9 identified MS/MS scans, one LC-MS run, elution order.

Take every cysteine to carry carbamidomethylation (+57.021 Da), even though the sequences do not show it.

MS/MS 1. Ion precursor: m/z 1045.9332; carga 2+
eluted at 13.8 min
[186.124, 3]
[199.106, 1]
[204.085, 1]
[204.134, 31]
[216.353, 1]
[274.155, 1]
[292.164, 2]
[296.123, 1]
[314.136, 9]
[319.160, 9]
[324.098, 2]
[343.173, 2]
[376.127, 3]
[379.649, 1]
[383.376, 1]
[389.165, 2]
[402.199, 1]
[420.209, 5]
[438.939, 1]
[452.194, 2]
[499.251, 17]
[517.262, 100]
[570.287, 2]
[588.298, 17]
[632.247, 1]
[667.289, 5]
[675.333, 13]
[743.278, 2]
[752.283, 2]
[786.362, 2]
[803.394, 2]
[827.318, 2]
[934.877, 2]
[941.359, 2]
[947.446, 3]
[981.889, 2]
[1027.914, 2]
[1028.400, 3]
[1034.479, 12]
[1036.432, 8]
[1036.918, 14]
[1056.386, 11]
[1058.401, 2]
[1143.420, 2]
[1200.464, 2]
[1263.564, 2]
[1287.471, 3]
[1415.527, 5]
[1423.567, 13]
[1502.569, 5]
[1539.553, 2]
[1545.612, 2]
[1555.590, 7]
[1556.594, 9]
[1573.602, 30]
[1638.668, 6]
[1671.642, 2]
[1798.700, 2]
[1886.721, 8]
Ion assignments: y2 +GK 204.134, y3 +D 319.160, y4 +T 420.209, y5 +P 517.262, y6 +A 588.298, y7 +S 675.333, y8 +Q 803.394, y10 +GS 947.446, y11 +S 1034.479, y13 +ND 1263.564, y14 +C 1423.567, y16 +SQ 1638.668, y17 +C 1798.700, b2 +KY 292.164, b3 +C 452.194, b5 +SQ 667.289, b6 +C 827.318, b7 +N 941.359, b8 +D 1056.386, b9 +S 1143.420, b11 +GS 1287.471, b12 +Q 1415.527, b13 +S 1502.569, b14 +A 1573.602, b17 +PTD 1886.721, y2-H2O 186.124, y4-H2O 402.199, y5-H2O 499.251, y6-H2O 570.287, y8-NH3 786.362, b2-H2O 274.155, b13-NH3 2+ 743.278, b14-H2O 1555.590, b14-NH3 1556.594, b17-H2O 2+ 934.877, a8 1028.400, a14 1545.612, precursor-H2O 2+ 1036.432, precursor-NH3 2+ 1036.918, int(PT) 199.106, int(PTD-H2O) 296.123, int(PTD) 314.136, int(CSQ) 376.127
Proposed peptides:
  KYCSQCNDSGSQSAPTDGK picked at isotope +1 | 0.99
PTMs: only the fixed ones
Calculated mass: 2088.8477 Da
Bonds covered: 14 of 18
Residues whose order the peaks leave open: K1-Y2, S4-Q5, G10-S11, G18-K19

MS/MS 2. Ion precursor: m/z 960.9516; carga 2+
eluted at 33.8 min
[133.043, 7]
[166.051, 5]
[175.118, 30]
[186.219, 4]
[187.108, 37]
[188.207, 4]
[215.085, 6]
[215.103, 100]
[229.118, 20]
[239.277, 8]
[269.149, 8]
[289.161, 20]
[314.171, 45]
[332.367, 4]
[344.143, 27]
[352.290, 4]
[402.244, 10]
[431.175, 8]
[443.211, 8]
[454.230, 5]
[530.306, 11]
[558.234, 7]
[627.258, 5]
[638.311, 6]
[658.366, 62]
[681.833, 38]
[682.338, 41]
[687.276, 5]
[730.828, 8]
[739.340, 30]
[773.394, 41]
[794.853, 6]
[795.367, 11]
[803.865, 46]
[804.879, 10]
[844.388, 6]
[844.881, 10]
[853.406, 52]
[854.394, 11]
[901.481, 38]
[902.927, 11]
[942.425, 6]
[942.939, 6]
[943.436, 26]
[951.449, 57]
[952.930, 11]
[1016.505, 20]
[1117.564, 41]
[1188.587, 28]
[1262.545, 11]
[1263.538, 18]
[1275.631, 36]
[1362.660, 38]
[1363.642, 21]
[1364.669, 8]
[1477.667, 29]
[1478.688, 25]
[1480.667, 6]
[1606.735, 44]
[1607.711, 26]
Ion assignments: y1 +R 175.118, y2 +N 289.161, y3 +L 402.244, y4 +Q 530.306, y5 +Q 658.366, y6 +D 773.394, y7 +K 901.481, y8 +D 1016.505, y9 +T 1117.564, y10 +A 1188.587, y11 +S 1275.631, y11 2+ 638.311, y12 +S 1362.660, y12 2+ 681.833, y13 +D 1477.667, y13 2+ 739.340, y14 +E 1606.735, y14 2+ 803.865, y15 2+ +V 853.406, y16 2+ +V 902.927, b2 +DV 215.103, b3 +V 314.171, b4 +E 443.211, b5 +D 558.234, b12 1262.545, y13-NH3 2+ 730.828, y14-H2O 2+ 794.853, y14-NH3 2+ 795.367, y15-H2O 2+ 844.388, y15-NH3 2+ 844.881, b6-H2O 627.258, b13-NH3 2+ 687.276, a2 187.108, precursor-H2O 2+ 951.449, int(VE) 229.118, int(VED) 344.143, int(VEDS) 431.175, y12 2+ 13C 682.338, b12 13C 1263.538
Proposed peptides:
  DVVEDSSATDKDQQLNR picked at isotope +1 | 0.99
PTMs: none
Calculated mass: 1918.8868 Da
Bonds covered: 16 of 16
Residues whose order the peaks leave open: none

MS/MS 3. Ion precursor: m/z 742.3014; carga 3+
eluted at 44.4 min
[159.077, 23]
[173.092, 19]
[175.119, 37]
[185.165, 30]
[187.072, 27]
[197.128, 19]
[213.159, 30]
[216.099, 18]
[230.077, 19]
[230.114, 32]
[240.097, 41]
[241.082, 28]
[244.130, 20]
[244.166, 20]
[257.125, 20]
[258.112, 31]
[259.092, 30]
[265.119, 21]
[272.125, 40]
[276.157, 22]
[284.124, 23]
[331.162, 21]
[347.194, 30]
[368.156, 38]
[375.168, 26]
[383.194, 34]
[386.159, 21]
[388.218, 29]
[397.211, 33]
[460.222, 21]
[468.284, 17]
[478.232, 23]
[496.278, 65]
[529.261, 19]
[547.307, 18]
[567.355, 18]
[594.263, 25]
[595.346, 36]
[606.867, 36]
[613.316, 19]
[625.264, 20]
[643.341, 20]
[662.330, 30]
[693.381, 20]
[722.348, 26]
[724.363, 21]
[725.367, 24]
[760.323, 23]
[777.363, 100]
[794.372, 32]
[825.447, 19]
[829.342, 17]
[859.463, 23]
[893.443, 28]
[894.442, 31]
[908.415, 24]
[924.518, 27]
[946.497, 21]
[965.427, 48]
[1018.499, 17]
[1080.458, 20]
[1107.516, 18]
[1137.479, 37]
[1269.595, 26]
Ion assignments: y2 +EK 276.157, y3 +A 347.194, y5 +SL 547.307, y6 +D 662.330, y7 +D 777.363, y8 +M 908.415, y9 +G 965.427, y10 +D 1080.458, y11 +G 1137.479, b2 +EQ 258.112, b7 829.342, y7-NH3 760.323, b2-H2O 240.097, b2-NH3 241.082, b3-H2O 368.156, b5-H2O 625.264, a2 230.114, int(GDG) 230.077
Proposed peptides:
  EQQQEGEEEGDGMDDSLAEK picked at isotope +1 | 0.99
PTMs: none
Calculated mass: 2222.8757 Da
Bonds covered: 11 of 19
Residues whose order the peaks leave open: E1-Q2, Q3-E7, S16-L17, E19-K20

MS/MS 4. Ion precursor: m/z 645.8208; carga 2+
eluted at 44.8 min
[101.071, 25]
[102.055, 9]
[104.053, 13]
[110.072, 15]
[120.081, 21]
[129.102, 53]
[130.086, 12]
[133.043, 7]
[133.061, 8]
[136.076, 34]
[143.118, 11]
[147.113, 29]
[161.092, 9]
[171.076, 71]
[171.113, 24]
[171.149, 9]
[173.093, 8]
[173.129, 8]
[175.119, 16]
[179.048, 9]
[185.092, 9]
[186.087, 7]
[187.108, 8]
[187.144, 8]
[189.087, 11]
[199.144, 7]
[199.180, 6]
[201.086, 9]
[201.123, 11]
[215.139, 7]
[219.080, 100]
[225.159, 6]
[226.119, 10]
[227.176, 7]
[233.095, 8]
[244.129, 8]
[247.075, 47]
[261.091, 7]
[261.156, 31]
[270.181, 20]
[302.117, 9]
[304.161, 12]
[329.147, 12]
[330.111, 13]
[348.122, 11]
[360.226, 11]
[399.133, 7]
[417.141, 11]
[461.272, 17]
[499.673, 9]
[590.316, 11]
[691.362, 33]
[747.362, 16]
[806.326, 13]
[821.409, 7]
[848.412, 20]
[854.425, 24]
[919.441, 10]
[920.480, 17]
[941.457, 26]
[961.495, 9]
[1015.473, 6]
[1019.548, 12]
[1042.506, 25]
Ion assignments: y1 +R 175.119, y2 +E 304.161, y7 747.362, y8 +T 848.412, y9 +L 961.495, b2 +AE 201.086, b3 +Q 329.147, b9-NH3 854.425, a2 173.093, Imm-Q 101.071, Imm-E 102.055
Proposed peptides:
  AEQLTGALSDER picked at isotope +1 | 0.85
PTMs: none
Calculated mass: 1288.6259 Da
Bonds covered: 6 of 11
Residues whose order the peaks leave open: A1-E2, G6-D10

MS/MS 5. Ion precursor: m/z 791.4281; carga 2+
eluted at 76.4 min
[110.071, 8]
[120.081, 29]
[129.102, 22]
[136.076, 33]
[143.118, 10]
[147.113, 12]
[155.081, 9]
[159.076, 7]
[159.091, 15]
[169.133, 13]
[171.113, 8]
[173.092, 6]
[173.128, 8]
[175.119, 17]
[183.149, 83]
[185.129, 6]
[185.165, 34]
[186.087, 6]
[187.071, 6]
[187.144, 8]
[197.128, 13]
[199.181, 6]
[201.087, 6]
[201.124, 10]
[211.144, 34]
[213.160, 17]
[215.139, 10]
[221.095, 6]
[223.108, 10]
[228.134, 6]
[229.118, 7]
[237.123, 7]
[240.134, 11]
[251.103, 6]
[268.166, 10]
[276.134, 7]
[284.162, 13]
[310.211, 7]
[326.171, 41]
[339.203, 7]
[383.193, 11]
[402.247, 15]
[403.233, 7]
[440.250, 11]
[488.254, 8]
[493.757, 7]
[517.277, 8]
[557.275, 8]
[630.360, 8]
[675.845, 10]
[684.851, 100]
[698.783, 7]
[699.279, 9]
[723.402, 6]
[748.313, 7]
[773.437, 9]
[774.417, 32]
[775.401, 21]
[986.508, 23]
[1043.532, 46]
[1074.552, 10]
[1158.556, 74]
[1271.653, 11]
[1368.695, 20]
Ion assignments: y1 +R 175.119, y3 +VQ 402.247, y4 +D 517.277, y5 +L 630.360, y8 +PVC 986.508, y8 2+ 493.757, y9 +G 1043.532, y10 +D 1158.556, y12 +PI 1368.695, y12 2+ 684.851, b2 +VI 213.160, b3 +P 310.211, y12-H2O 2+ 675.845, a2 185.165, int(PID) 326.171, int(PIDG) 383.193
Proposed peptides:
  VIPIDGPVCLDVQR picked at isotope +1 | 0.99
PTMs: only the fixed ones
Calculated mass: 1579.8392 Da
Bonds covered: 9 of 13
Residues whose order the peaks leave open: V1-I2, P7-C9, V12-Q13

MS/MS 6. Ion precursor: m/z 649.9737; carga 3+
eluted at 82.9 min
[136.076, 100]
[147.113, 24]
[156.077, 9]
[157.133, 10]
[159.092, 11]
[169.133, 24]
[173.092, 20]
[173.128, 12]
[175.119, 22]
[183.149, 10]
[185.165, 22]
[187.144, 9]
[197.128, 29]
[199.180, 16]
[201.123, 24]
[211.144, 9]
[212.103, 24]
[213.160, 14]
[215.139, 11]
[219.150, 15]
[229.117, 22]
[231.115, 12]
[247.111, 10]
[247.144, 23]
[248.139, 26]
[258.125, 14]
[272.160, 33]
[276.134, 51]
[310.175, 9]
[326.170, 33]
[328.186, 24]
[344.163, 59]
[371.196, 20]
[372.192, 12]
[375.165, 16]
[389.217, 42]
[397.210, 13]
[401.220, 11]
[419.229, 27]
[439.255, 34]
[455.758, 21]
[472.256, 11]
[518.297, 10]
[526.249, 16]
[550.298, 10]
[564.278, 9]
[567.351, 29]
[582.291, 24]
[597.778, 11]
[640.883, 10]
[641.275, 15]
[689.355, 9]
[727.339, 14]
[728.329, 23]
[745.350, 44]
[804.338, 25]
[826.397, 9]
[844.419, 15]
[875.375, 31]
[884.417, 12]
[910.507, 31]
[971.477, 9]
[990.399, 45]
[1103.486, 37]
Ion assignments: y1 +K 147.113, y2 +Y 310.175, y3 +S 397.210, y4 +E 526.249, y5 +D 641.275, y6 +Y 804.338, y7 +A 875.375, y8 +D 990.399, y9 +L 1103.486, b3 +QIE 371.196, b5 +PN 582.291, b6 +Y 745.350, b7 +V 844.419, b5-H2O 564.278, b6-H2O 727.339, b6-NH3 728.329, b7-H2O 826.397, int(VLD) 328.186, int(PNY) 375.165, Imm-Y 136.076
Proposed peptides:
  QIEPNYVLDAYDESYK picked at isotope +1 | 0.99
PTMs: none
Calculated mass: 1945.8945 Da
Bonds covered: 12 of 15
Residues whose order the peaks leave open: Q1-E3, P4-N5

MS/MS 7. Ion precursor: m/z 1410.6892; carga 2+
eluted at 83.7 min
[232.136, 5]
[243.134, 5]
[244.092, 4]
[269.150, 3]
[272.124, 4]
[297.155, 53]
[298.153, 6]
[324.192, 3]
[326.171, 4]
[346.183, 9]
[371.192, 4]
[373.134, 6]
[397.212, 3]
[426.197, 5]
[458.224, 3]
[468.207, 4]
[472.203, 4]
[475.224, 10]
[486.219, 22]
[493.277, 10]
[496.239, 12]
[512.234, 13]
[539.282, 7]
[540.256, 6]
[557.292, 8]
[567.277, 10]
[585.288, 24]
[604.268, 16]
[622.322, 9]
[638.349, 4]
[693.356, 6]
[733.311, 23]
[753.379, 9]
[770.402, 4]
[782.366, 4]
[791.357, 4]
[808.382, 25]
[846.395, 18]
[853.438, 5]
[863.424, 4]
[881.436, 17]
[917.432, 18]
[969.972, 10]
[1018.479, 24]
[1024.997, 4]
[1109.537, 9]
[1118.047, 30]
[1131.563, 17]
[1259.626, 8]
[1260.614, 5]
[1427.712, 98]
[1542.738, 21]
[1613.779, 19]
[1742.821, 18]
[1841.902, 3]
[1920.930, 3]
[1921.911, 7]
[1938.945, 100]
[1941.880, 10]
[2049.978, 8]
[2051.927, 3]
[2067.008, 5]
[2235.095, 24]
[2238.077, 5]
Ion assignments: y3 +NGR 346.183, y4 +E 475.224, y5 +E 604.268, y6 +E 733.311, y7 +L 846.395, y8 +A 917.432, y9 +T 1018.479, y10 +L 1131.563, y11 +Q 1259.626, y13 +PA 1427.712, y14 +D 1542.738, y15 +A 1613.779, y16 +E 1742.821, y17 +V 1841.902, y18 +P 1938.945, y18 2+ 969.972, y19 +Q 2067.008, y21 +PA 2235.095, y21 2+ 1118.047, b2 +EL 243.134, b6 585.288, b8 +PA 753.379, b9 +Q 881.436, y18-H2O 1920.930, y18-NH3 1921.911, y19-NH3 2049.978, y19-H2O 2+ 1024.997, y21-NH3 2+ 1109.537, b3-H2O 324.192, b5-H2O 496.239, b6-H2O 567.277, b9-H2O 863.424, b13-NH3 1260.614, a6 557.292, a9 853.438, int(EN) 244.092, int(VDG) 272.124, int(PAQ) 297.155, int(PVE) 326.171, int(EEN) 373.134, int(PAQPV) 493.277, int(PVEAD) 512.234, int(PAQPVE) 622.322
Proposed peptides:
  ELVDGAPAQPVEADPAQLTALEEENGR picked at isotope +1 | 0.99
PTMs: none
Calculated mass: 2818.3621 Da
Bonds covered: 18 of 26
Residues whose order the peaks leave open: E1-L2, V3-A6, P7-A8, P15-A16, N25-R27

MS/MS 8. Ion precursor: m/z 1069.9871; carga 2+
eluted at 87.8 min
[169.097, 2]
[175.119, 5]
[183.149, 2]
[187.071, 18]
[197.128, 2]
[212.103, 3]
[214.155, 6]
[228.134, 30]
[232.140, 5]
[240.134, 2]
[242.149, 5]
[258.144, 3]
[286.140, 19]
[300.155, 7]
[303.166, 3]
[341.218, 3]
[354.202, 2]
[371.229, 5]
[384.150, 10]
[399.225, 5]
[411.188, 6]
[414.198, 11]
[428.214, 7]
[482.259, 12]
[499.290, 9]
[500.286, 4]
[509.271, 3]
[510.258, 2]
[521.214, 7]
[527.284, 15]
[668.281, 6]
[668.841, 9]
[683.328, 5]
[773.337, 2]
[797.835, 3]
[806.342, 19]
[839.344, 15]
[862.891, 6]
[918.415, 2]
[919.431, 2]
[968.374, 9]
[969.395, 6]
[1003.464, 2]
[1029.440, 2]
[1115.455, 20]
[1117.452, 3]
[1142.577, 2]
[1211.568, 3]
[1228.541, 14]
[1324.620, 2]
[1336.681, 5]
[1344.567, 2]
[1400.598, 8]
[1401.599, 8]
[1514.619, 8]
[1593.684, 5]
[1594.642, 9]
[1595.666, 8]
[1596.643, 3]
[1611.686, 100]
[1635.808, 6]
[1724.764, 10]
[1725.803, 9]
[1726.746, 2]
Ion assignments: y1 +R 175.119, y2 +G 232.140, y4 +CE 521.214, y5 +F 668.281, y7 +GN 839.344, y9 +FE 1115.455, y10 +I 1228.541, y12 +GD 1400.598, y13 +N 1514.619, y14 +P 1611.686, y14 2+ 806.342, y15 +L 1724.764, y15 2+ 862.891, b2 +GE 187.071, b3 +V 286.140, b4 +Q 414.198, b5 +L 527.284, y14-H2O 1593.684, y14-NH3 1594.642, y14-NH3 2+ 797.835, y16-NH3 2+ 918.415, b5-H2O 509.271, b5-NH3 510.258, a3 258.144, a5 499.290, int(PN) 212.103, int(QL-CO) 214.155, int(VQ) 228.134, int(QL) 242.149, int(VQL) 341.218, int(PNGD) 384.150, y12 13C 1401.599
Proposed peptides:
  GEVQLPNGDIFEGNFCEGR picked at isotope +1 | 0.99
PTMs: only the fixed ones
Calculated mass: 2136.9535 Da
Bonds covered: 13 of 18
Residues whose order the peaks leave open: G1-E2, G8-D9, F11-E12, G13-N14, C16-E17

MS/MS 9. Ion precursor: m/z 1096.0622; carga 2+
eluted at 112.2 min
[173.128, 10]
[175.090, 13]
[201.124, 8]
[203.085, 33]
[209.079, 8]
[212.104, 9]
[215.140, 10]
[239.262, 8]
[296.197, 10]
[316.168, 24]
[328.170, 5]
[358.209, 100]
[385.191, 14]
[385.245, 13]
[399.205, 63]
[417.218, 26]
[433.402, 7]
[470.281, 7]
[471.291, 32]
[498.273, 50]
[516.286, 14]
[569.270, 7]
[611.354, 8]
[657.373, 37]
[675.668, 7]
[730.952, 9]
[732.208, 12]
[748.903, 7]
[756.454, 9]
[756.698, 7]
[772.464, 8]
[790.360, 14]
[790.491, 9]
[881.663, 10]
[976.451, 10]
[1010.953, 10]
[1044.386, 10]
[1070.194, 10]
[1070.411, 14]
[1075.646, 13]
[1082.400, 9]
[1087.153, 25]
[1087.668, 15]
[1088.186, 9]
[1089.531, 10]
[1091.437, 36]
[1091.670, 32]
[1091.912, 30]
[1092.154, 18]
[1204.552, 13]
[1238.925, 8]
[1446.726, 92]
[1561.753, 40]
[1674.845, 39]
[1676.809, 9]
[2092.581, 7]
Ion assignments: y3 +PNK 358.209, y4 +L 471.291, y5 +W 657.373, y12 1446.726, y13 +D 1561.753, y14 +L 1674.845, b2 +AM 203.085, b3 +L 316.168, b4 +T 417.218, b5 +V 516.286, b4-H2O 399.205, b5-H2O 498.273, b6-H2O 611.354, a2 175.090, int(TV-CO) 173.128, int(TV) 201.124, int(PN) 212.104, int(LT) 215.140
Proposed peptides:
  AMLTVLDPESTEFVWLPNK picked at isotope +1 | 0.99
PTMs: none
Calculated mass: 2189.1078 Da
Bonds covered: 9 of 18
Residues whose order the peaks leave open: A1-M2, P8-V14, P17-K19

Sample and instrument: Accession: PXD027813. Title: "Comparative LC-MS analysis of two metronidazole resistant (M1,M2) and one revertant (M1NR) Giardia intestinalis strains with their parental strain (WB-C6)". The sample analysed here came from Giardia lamblia ATCC 50803. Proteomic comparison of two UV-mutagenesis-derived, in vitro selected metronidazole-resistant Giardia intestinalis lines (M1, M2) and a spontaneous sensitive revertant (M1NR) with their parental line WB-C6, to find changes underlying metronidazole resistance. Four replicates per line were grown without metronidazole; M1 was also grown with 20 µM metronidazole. Trophozoites grown to 80% confluence in TYI-S-33, PBS-washed pellets lysed in octyl glucopyranoside/6 M urea, reduced, alkylated, on-filter trypsin digest; label-free 150 min C18 reversed-phase gradient on Q Exactive Plus Orbitrap. The sample: material: trophozoite cells; medium: TYI-S-33; strain: WB-C6; genotype: parental, metronidazole sensitive. The protease used was trypsin. Spectra were acquired by HCD fragmentation; the instrument was Q Exactive Plus.